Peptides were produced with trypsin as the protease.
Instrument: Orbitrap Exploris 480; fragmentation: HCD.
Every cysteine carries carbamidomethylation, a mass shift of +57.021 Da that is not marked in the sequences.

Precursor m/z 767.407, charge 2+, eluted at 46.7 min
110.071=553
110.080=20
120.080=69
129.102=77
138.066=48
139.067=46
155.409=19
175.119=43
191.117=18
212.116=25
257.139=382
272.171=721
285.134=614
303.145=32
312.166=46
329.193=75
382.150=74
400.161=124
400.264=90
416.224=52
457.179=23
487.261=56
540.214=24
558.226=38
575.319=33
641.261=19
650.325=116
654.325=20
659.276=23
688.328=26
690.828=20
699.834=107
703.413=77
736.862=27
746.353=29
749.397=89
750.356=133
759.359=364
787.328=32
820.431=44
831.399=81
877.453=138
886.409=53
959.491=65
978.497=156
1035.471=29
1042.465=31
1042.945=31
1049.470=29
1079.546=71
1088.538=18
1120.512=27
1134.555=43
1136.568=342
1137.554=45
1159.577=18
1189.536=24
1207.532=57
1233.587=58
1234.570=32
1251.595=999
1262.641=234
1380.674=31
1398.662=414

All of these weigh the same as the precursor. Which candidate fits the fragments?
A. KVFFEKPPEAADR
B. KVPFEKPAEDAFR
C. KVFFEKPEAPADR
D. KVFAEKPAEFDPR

Result: D, KVFAEKPAEFDPR. b and y ions matched: 2 for A, 1 for B, 2 for C and 9 for D.

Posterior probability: 0.99
Ion assignments:
y2	272.171
b11	1262.641
y7	831.399
b6	703.413
imm F	120.080
y8	959.491
y1	175.119
b5	575.319
y10	1159.577
y9	1088.538
Probably mixed in: HFDGTTGAVYASPGR, 2+, precursor 768.36. Ions: b2 285.134, y3 329.193, b3 400.161, y4 416.224, b4 457.179, y5 487.261, y6 650.325, b6 659.276, y7 749.397, y8 820.431, y9 877.453, b9 886.409, y10 978.497, b10 1049.470, y11 1079.546, b11 1120.512, y12 1136.568, b12 1207.532, y13 1251.595, y14 1398.662